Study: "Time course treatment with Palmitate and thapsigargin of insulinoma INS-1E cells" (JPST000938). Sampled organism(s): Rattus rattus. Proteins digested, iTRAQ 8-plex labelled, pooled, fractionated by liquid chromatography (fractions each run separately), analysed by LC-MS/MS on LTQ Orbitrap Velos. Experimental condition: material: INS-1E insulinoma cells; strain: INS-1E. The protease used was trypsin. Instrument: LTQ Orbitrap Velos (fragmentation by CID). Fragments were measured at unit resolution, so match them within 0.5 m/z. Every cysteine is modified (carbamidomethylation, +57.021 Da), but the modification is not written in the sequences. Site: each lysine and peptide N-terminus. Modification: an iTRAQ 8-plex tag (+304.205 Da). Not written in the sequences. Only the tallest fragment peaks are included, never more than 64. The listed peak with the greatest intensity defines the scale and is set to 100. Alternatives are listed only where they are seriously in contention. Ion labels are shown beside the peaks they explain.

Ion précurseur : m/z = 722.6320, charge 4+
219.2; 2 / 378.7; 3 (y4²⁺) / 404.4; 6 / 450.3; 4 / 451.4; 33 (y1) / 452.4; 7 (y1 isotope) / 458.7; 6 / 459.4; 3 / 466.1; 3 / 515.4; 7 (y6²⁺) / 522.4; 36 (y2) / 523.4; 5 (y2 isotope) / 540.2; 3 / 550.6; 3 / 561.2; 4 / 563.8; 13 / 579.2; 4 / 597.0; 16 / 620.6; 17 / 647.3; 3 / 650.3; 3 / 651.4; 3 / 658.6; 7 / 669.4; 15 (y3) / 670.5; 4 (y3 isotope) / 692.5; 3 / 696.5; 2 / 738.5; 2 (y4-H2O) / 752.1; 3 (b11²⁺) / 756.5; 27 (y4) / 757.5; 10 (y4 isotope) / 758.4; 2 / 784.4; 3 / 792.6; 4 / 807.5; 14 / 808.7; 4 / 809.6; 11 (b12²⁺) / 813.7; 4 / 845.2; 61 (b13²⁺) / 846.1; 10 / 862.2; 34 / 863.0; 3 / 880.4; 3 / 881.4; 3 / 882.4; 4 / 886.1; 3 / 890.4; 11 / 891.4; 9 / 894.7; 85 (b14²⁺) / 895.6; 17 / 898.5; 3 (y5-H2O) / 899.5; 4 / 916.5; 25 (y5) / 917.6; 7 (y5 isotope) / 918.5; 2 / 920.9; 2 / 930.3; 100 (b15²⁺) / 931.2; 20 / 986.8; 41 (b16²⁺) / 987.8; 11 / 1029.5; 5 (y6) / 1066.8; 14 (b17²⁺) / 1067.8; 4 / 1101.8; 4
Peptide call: TAAVALQEEREDAVALCSM(+15.99)AK
Posterior probability: 0.99
Modifications: oxidation on M19
Elemental formula: C107[13C]14H207N33[15N]2O41S2
Calculated monoisotopic mass: 2886.5041 Da
Precursor mass error: -1.8 ppm
Precursor neutral mass: 2886.499 Da
Residues whose order the peaks leave open: T1-E11